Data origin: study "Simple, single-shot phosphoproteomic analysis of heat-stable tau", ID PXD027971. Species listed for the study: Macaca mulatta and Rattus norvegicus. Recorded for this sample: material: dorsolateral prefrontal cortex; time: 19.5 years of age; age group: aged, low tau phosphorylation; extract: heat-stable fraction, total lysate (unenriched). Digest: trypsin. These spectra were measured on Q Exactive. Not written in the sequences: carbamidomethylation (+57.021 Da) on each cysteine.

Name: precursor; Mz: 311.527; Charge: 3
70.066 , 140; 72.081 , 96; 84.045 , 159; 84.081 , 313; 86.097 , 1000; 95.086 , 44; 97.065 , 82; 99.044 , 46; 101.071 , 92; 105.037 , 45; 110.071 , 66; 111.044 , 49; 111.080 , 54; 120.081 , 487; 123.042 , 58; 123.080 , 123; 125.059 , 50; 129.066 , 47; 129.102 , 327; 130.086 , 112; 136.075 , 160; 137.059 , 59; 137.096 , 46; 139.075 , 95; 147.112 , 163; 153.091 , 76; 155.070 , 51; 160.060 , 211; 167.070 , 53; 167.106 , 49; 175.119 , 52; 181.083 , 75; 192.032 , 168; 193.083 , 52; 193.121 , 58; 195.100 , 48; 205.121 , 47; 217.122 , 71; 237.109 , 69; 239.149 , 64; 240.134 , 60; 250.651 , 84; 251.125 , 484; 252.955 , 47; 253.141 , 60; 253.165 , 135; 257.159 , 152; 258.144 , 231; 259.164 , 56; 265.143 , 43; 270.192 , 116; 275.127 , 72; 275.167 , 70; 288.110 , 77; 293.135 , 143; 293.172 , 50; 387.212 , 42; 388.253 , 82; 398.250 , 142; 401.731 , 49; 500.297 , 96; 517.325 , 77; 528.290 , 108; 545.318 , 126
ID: LRQFLQK (98%)
Monoisotopic mass: 931.5603 Da
Matched intensity: 51%
Observed mass: 931.559 Da
Order not fixed by the main ion series: L1-R2
Fragment ions: 84.045 immonium Q-NH3; 84.081 immonium K-NH3; 86.097 immonium L/I; 101.071 immonium Q; 120.081 immonium F; 129.102 y1-H2O; 130.086 y1-NH3; 147.112 y1; 253.165 b2-NH3; 257.159 y2-H2O; 258.144 y2-NH3; 270.192 b2; 275.167 y2; 388.253 y3; 398.250 b3; 401.731 y6-NH3++; 517.325 a4; 528.290 b4-NH3; 545.318 b4